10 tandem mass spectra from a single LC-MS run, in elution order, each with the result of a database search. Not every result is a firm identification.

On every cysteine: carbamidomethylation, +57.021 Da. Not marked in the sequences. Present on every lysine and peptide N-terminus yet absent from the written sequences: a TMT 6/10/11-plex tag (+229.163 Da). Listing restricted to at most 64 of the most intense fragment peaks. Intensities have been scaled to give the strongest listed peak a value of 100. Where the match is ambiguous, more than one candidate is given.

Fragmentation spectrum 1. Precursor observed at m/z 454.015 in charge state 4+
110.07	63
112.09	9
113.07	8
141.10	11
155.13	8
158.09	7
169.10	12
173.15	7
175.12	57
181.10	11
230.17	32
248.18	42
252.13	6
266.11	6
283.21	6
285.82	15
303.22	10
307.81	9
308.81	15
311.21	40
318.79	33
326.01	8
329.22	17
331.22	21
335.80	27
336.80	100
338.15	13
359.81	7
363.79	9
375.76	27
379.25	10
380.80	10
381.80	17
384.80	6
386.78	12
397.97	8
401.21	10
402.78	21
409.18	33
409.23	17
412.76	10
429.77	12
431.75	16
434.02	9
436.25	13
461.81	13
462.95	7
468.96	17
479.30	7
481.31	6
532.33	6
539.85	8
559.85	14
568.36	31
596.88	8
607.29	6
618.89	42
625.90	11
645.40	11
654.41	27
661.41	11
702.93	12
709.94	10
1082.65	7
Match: unassigned

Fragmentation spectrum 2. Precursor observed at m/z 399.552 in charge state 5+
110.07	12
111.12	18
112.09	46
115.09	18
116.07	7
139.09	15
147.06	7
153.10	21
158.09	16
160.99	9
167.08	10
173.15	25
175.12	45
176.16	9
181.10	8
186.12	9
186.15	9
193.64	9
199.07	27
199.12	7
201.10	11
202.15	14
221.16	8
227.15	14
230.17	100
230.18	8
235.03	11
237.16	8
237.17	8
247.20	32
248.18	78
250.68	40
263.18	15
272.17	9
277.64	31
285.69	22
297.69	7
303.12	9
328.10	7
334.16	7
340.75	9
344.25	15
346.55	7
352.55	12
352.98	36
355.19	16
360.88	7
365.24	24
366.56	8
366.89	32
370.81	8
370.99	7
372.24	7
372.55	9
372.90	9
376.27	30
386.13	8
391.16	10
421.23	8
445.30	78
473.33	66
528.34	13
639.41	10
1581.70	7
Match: no reliable match

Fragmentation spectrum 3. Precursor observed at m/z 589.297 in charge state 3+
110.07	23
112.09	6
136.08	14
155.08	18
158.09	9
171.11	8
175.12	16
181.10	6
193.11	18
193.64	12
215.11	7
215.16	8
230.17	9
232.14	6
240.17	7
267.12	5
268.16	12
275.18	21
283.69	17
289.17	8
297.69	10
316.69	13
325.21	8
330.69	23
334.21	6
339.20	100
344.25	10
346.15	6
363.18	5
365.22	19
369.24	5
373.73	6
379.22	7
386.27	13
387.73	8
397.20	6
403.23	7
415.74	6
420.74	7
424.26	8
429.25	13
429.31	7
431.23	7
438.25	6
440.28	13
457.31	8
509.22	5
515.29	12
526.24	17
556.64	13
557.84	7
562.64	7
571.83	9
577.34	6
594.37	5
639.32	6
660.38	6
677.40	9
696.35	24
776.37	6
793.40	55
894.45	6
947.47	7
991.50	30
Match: no peptide assigned

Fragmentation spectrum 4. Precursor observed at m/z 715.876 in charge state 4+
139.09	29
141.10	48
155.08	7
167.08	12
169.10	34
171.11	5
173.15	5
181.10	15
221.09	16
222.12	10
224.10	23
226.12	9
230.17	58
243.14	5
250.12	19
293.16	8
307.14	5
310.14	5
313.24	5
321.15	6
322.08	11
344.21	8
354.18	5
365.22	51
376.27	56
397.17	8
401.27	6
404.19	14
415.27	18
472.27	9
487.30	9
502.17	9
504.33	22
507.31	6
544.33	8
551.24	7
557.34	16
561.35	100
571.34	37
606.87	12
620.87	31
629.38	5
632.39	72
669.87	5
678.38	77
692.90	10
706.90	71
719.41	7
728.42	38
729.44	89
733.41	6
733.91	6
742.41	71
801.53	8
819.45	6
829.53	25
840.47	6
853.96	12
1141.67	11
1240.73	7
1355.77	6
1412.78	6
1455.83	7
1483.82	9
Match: unidentified

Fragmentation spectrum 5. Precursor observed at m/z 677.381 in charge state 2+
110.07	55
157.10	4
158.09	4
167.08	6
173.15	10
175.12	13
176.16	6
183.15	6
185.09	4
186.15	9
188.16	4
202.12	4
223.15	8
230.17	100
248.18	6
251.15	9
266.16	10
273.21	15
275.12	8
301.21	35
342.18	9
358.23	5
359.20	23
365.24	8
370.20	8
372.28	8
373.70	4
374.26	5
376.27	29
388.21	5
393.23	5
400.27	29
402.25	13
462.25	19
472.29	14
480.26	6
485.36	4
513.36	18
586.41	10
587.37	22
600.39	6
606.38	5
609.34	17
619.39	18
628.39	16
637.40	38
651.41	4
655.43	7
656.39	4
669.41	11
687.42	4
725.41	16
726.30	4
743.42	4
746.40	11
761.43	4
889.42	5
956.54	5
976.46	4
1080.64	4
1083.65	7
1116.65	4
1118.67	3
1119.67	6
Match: no peptide assigned

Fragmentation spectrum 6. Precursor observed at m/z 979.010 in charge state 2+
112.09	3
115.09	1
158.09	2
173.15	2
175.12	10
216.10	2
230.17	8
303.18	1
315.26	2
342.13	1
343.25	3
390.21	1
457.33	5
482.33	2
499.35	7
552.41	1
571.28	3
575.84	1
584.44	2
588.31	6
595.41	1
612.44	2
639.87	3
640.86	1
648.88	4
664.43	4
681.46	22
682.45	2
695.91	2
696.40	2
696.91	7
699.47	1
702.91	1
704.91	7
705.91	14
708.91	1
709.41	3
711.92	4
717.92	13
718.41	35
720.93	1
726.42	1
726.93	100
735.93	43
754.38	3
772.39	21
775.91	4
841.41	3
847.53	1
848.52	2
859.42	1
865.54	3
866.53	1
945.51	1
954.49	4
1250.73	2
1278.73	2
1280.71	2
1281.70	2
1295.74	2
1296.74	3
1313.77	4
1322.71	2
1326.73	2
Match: unknown

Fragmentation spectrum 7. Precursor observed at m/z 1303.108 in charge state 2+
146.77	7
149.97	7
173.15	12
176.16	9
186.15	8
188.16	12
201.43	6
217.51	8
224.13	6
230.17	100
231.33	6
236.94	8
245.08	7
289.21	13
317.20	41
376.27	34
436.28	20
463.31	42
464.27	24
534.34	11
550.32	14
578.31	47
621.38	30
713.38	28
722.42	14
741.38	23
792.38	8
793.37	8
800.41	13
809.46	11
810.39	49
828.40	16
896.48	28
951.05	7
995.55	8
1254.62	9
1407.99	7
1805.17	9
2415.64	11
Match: SFNYSPNS[Phospho]STSEVSSTSASK (confidence 25%); or SFNYSPNSSTS[Phospho]EVSSTSASK (confidence 25%); or SFNYSPNSS[Phospho]TSEVSSTSASK (confidence 20%); or SFNYSPNSST[Phospho]SEVSSTSASK (confidence 15%)
The site of the modification is ambiguous.
Peak identities for the first candidate:
230.17	intact tag
289.21	a1+
317.20	b1+
376.27	y1+
436.28	a2+
463.31	y2+
464.27	b2+
534.34	y3+
550.32	a3+
578.31	b3+
621.38	y4+
713.38	a4+
722.42	y5+
741.38	b4+
800.41	a5+
809.46	y6+
810.39	b5-H2O+
828.40	b5+
896.48	y7+
995.55	y8+

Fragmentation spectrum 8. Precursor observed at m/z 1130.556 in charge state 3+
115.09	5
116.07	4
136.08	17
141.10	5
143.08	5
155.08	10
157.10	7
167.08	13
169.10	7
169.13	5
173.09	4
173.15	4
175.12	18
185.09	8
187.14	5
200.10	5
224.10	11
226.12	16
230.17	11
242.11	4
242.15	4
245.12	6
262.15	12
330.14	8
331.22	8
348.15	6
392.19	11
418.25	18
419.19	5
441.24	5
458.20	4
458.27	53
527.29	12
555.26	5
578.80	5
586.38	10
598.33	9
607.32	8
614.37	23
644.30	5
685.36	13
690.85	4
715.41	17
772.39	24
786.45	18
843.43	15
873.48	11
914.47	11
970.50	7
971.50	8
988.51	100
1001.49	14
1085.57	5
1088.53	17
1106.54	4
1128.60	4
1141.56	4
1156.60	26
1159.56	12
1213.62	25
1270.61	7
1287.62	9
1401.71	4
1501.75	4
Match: unknown

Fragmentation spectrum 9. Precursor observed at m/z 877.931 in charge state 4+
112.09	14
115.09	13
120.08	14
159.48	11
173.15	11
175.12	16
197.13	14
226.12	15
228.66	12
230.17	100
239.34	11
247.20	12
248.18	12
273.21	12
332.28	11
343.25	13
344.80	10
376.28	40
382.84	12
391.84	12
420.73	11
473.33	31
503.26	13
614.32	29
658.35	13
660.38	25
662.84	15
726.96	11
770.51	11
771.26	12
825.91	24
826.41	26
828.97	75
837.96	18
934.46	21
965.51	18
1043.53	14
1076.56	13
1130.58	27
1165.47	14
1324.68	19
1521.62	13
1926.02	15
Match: unassigned

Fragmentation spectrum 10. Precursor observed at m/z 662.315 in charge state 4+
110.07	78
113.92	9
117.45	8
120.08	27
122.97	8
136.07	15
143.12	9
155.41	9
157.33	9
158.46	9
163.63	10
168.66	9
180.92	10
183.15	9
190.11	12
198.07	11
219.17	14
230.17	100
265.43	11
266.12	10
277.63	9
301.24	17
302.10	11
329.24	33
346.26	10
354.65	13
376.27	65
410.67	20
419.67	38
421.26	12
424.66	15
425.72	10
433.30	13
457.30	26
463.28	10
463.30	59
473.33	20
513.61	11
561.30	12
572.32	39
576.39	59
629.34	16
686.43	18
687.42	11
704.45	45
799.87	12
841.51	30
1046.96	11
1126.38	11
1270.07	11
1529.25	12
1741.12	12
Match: no peptide assigned

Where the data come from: The analysed material came from Homo sapiens. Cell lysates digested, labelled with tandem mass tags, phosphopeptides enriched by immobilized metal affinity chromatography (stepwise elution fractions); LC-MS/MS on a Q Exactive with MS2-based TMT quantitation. Proteins were proteolysed with trypsin. The mass spectrometer was Q Exactive.